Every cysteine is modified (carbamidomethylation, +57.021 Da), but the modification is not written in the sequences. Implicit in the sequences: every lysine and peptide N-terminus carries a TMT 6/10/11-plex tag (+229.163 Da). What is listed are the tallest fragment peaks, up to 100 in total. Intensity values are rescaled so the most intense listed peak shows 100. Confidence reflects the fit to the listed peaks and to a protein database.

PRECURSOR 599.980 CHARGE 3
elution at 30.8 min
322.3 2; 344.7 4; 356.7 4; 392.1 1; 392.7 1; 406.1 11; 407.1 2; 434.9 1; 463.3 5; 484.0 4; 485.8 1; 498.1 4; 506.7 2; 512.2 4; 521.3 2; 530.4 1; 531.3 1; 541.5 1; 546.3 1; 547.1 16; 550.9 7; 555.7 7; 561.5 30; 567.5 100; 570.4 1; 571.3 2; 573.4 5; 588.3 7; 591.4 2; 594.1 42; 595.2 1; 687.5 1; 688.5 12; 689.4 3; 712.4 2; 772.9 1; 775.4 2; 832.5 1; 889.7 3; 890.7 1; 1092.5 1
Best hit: QRES(+79.97)VGGSPQSK, probability 0.99
Molecular formula: C66[13C]8H127N20[15N]2O27P
Theoretical neutral mass: 1796.9188 Da
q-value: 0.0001
Taxon: Mus musculus
Measured neutral mass: 1796.918 Da
Order not shown by the fragments: Q1-V5, P9-K12
Fragment ions: {"precursor-H3PO4^3+": 567.5, "precursor-H2O^3+": 594.1, "b8-H2O^2+": 547.1, "y4": 688.5, "b5-H3PO4^2+ or b4^2+": 406.1, "y3-H2O": 573.4, "b7^2+": 512.2, "y4^2+": 344.7, "b6^2+": 484.0, "b4-H3PO4^2+": 356.7, "y4 M+1": 689.4, "y7": 889.7, "y7 M+1": 890.7}

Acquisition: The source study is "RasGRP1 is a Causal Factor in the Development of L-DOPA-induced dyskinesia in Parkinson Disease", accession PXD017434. Organism(s): Mus musculus. Recorded for this sample: material: striatum; treatment: L-DOPA; extract: phosphopeptide enrichment (Fe-NTA). The peptides come from proteins digested with trypsin. Setup: Orbitrap Fusion, CID. Fragment tolerance: 0.5 m/z.